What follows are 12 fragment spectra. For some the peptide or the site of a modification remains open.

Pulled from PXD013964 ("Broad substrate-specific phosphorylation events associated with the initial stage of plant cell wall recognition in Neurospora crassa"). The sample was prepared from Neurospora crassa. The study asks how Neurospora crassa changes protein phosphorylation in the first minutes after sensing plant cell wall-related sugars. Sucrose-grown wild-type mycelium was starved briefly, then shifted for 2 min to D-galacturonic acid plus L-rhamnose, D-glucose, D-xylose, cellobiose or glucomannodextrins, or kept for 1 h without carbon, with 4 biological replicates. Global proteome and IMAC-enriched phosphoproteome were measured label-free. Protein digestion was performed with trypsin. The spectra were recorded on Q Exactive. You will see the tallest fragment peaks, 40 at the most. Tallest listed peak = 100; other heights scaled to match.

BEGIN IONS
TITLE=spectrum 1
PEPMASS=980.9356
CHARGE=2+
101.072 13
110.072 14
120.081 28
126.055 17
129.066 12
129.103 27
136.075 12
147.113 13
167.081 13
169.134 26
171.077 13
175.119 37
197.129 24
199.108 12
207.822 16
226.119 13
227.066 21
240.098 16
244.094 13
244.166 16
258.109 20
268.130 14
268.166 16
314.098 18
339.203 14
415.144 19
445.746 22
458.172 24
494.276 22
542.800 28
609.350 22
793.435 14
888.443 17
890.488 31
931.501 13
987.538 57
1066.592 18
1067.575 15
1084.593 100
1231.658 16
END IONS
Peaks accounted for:
internal GA-CO 101.072
imm. H 110.072
imm. F 120.081
internal GA 129.066
y1 175.119
internal GAD 244.094
b3-H3PO4 258.109
y9^2 494.276
y10^2 542.800
y5 609.350
y7 793.435
y17-H3PO4^2 888.443
y8 890.488
y9 987.538
y10-H2O 1066.592
y10-NH3 1067.575
y10 1084.593
y11 1231.658
Match: SST[+79.9663]MGADFPPPPSPHSLR
How sure: 0.40
Runners-up: SS[+79.9663]TMGADFPPPPSPHSLR, probability 0.30; S[+79.9663]STMGADFPPPPSPHSLR, probability 0.30
The fragments leave the site open.
From protein: GTPase FZO1 (uvs-5, Q7RXS3)

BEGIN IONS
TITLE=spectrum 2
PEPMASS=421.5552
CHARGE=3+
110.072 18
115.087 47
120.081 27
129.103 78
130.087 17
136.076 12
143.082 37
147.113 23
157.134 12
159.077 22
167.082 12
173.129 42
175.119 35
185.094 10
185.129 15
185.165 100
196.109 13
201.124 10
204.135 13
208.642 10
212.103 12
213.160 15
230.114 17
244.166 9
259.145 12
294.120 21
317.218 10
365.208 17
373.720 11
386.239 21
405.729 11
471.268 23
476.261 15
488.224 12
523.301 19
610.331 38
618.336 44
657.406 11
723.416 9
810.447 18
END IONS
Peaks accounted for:
imm. H 110.072
y1-H2O 129.103
y1-NH3 130.087
y1 147.113
a2 185.165
y2 204.135
internal AAS-H2O 212.103
b2 213.160
internal AAS 230.114
y3 317.218
y4-H3PO4 386.239
y8-H3PO4^2 405.729
y5-H3PO4 523.301
y6-H3PO4 610.331
y7-H3PO4 723.416
y8-H3PO4 810.447
Match: VIAASISHS[+79.9663]LGK
How sure: 0.95
Runners-up: VIAASIS[+79.9663]HSLGK, probability 0.05
The fragments leave the site open.
Precursor mass error: +0.5 ppm | Explained intensity: 47% | From protein: Uncharacterized protein (NCU00068, U9W307) | Stretches of unproven order: V1-I2, A3-S9

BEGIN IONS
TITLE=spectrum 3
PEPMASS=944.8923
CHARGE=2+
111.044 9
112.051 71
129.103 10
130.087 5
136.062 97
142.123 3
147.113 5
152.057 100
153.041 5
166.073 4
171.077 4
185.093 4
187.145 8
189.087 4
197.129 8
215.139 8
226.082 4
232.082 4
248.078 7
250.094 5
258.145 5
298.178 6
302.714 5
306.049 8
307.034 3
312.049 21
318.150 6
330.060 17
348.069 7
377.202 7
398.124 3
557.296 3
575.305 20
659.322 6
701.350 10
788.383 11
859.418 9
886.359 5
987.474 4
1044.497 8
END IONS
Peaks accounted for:
y1-H2O 129.103
y1-NH3 130.087
y1 147.113
a2 187.145
b2-H2O 197.129
b2 215.139
y2-H2O 258.145
b3-H2O 298.178
y3 377.202
y5-H2O 557.296
y5 575.305
y7-H3PO4 701.350
y8-H3PO4 788.383
y9-H3PO4 859.418
y8 886.359
y11-H3PO4 987.474
y12-H3PO4 1044.497
Match: LTTSDDNGGAASGS[+79.9663]PTTEK
How sure: 0.95
Runners-up: -
Precursor mass error: -1.8 ppm | Explained intensity: 25% | From protein: SET-4 (set-4, Q7RZ84) | Stretches of unproven order: L1-T2, T3-A11, S12-S14, P15-T16, T17-E18

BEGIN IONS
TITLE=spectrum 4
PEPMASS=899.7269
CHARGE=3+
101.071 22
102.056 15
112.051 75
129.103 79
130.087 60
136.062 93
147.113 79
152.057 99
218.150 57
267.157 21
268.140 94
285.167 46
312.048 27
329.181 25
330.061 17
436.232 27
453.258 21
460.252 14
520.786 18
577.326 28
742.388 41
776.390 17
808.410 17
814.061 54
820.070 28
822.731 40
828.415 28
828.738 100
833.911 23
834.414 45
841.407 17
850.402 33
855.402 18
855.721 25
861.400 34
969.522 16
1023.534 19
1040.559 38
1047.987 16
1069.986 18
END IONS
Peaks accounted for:
a1 101.071
imm. E 102.056
y1-H2O 129.103
y1-NH3 130.087
y1 147.113
y2 218.150
b2-H2O 267.157
b2-NH3 268.140
b2 285.167
y3-NH3 329.181
b4-NH3 436.232
b4 453.258
y4 460.252
y10^2 520.786
y11^2 577.326
y7 742.388
y16-H3PO4^2 833.911
y16-H3PO4^2 13C 834.414
y9 969.522
y10-NH3 1023.534
y10 1040.559
Match: QRPAPTS[+79.9663]DDS[+79.9663]EAEIAARPNANQAK
How sure: 0.55
Runners-up: QRPAPT[+79.9663]SDDS[+79.9663]EAEIAARPNANQAK, probability 0.30
The fragments leave the site open.
From protein: Rad50/SbcC-type AAA domain-containing protein (NCU02402, Q7S4N3)

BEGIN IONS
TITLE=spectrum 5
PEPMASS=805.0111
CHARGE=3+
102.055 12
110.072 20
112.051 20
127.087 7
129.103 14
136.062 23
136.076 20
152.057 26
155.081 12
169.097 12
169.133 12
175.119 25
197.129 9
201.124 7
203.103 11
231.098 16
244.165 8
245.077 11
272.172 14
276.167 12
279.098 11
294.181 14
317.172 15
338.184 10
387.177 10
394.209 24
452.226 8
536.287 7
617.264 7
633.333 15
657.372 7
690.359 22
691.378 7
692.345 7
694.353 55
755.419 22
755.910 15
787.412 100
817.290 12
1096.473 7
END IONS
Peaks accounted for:
imm. E 102.055
imm. Y 136.076
y1 175.119
y2 272.172
b2 279.098
y5^2 317.172
y7^2 394.209
y4 536.287
y5 633.333
y6 690.359
y7 787.412
Match: YDAPLT[+79.9663]PSDAGDDEVPGPTYPR
How sure: 0.65
Runners-up: YDAPLTPS[+79.9663]DAGDDEVPGPTYPR, probability 0.20
The fragments leave the site open.
From protein: Sorting nexin-41 (vsp-6, Q7SB54)

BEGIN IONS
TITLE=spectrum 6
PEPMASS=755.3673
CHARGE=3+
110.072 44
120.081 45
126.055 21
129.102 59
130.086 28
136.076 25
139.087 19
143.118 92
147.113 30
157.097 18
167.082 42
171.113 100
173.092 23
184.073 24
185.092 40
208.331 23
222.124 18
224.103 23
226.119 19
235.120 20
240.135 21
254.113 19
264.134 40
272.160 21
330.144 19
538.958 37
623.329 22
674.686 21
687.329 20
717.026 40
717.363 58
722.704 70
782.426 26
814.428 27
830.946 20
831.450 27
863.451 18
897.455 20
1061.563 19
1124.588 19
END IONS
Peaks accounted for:
imm. H 110.072
y1-H2O 129.102
y1-NH3 130.086
a2 143.118
y1 147.113
b2 171.113
internal AT 173.092
internal PH 235.120
b3 272.160
y5-CH4SO 623.329
y5 687.329
y12^2 717.363
p-H3PO4^3 722.704
y14-CH4SO^2 782.426
y14^2 814.428
y16-H3PO4^2 897.455
y9 1124.588
Match: VATTS[+79.9663]PPPHATPVLQHQQM[+15.9949]K
How sure: 0.85
Runners-up: -
Precursor mass error: -0.9 ppm | Explained intensity: 53% | From protein: Transcription factor (NCU10258, V5IPR6) | Stretches of unproven order: V1-A2, T4-P6, H9-T11, P12-Q15, H16-M19

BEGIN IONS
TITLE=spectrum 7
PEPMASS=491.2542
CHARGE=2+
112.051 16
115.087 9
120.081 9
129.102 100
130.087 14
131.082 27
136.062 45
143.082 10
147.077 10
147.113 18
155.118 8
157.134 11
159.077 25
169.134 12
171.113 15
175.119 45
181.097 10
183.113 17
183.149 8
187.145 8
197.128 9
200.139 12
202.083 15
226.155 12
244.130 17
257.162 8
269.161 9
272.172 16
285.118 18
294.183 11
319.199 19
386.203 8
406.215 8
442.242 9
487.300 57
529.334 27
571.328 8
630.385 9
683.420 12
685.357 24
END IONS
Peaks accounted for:
y1-H2O 129.102
y1-NH3 130.087
a2 131.082
y1 147.113
b2 159.077
y2-H2O 200.139
y3 319.199
y5 529.334
Match: ASIT[+79.9663]PITAK
How sure: 0.70
Runners-up: AS[+79.9663]ITPITAK, probability 0.30
The fragments leave the site open.
From protein: 1,3-beta-glucanosyltransferase (gel-4, Q7S962)

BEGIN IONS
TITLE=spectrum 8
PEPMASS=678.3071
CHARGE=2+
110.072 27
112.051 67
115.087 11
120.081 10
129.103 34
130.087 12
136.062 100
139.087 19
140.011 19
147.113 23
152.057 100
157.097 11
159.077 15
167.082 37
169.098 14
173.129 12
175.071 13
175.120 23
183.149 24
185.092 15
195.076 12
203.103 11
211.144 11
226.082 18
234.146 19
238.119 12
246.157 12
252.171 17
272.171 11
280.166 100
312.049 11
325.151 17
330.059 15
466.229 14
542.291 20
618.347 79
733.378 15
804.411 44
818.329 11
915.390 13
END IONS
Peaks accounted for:
y1-H2O 129.103
y1-NH3 130.087
y1 147.113
b2 175.071
y2 234.146
y11-H3PO4^2 542.291
y6 618.347
y7 733.378
y8 804.411
Match: SSS[+79.9663]PLADPSSLSK
How sure: 0.99
Runners-up: -
Precursor mass error: -1.5 ppm | Explained intensity: 25% | From protein: Probable proteasome subunit alpha type-2 (pca-2, Q8X077) | Stretches of unproven order: S3-L5, P8-L11

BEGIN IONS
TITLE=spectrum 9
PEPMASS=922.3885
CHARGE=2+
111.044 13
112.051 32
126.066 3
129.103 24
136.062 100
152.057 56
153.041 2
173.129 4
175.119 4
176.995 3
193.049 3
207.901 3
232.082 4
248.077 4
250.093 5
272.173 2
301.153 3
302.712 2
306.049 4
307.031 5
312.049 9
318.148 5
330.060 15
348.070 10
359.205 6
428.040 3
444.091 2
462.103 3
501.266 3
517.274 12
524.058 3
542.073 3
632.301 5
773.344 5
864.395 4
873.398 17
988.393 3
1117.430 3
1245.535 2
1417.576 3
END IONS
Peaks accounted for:
a2 173.129
y1 175.119
y3 359.205
b5 501.266
y5 517.274
y6 632.301
y15-H3PO4^2 773.344
p-H3PO4^2 873.398
y10-H3PO4 988.393
y11-H3PO4 1117.430
y12-H3PO4 1245.535
y14-H3PO4 1417.576
Match: SLKGDKEDS[+79.9663]GDDGTPSR
How sure: 0.99
Runners-up: -
Precursor mass error: -0.5 ppm | Explained intensity: 17% | From protein: RSC complex subunit Rsc9 (NCU03892, Q7RZD5) | Stretches of unproven order: S1-D5, K6-D11, G13-T14, P15-S16

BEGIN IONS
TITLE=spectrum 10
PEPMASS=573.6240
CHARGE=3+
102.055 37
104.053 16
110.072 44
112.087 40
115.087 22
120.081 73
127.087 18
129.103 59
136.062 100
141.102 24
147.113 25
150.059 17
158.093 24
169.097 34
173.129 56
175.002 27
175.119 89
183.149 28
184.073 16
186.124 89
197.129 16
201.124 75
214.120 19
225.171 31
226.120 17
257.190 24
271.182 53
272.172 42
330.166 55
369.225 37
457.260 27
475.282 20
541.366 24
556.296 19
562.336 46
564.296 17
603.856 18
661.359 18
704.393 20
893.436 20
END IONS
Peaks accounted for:
imm. R-NH3 112.087
y1-NH3 158.093
y1 175.119
a2 186.124
b2 214.120
y4^2 271.182
y2 272.172
y8^2 457.260
y4 541.366
y10^2 562.336
y11-H3PO4^2 603.856
y13-H3PO4^2 704.393
Match: NVSNT[+79.9663]PLGLSDIRPR
How sure: 0.90
Runners-up: NVS[+79.9663]NTPLGLSDIRPR, probability 0.05
The fragments leave the site open.
Precursor mass error: -0.6 ppm | Explained intensity: 34% | From protein: WD repeat protein (NCU06039, Q7S4E6) | Stretches of unproven order: N1-V2, S3-T5, P6-L7, G8-D11, I12-R13

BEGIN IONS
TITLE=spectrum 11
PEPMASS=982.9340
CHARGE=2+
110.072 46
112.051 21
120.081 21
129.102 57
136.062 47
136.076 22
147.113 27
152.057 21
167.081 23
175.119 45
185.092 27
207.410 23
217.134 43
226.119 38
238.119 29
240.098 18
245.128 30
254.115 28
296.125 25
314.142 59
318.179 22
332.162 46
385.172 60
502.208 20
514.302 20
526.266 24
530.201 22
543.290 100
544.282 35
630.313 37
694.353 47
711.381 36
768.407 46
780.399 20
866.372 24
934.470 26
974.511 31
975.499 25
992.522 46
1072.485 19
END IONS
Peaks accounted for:
imm. F 120.081
y1-H2O 129.102
y1 147.113
y3 318.179
internal SPF 332.162
y5-NH3 526.266
y5 543.290
y7-NH3 694.353
y7 711.381
y8-H2O 780.399
y10-H2O 974.511
y10-NH3 975.499
y10 992.522
Match: NSPFSMAS[+79.9663]APPSPAPQNGK
How sure: 0.35
Runners-up: NSPFS[+79.9663]MASAPPSPAPQNGK, probability 0.30; NS[+79.9663]PFSMASAPPSPAPQNGK, probability 0.25
The fragments leave the site open.
From protein: tRNA-specific adenosine deaminase (NCU01888, V5IQN6)

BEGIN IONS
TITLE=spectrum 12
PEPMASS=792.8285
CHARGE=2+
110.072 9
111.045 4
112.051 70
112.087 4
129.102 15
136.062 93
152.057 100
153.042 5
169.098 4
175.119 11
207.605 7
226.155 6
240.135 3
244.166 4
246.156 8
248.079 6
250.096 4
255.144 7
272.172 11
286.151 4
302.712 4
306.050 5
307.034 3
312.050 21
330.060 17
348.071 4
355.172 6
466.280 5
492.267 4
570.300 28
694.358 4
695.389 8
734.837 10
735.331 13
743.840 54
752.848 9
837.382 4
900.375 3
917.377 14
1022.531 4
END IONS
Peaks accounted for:
imm. R-NH3 112.087
y1 175.119
y2-NH3 255.144
y2 272.172
b2 286.151
b3-H2O 355.172
y6 570.300
p-H3PO4^2 743.840
b9-H3PO4 917.377
Match: RESMTAGS[+79.9663]DGPGSPR
How sure: 0.40
Runners-up: RES[+79.9663]MTAGSDGPGSPR, probability 0.35; RESMT[+79.9663]AGSDGPGSPR, probability 0.10
The fragments leave the site open.
From protein: Uncharacterized protein (NCU05219, V5IP34)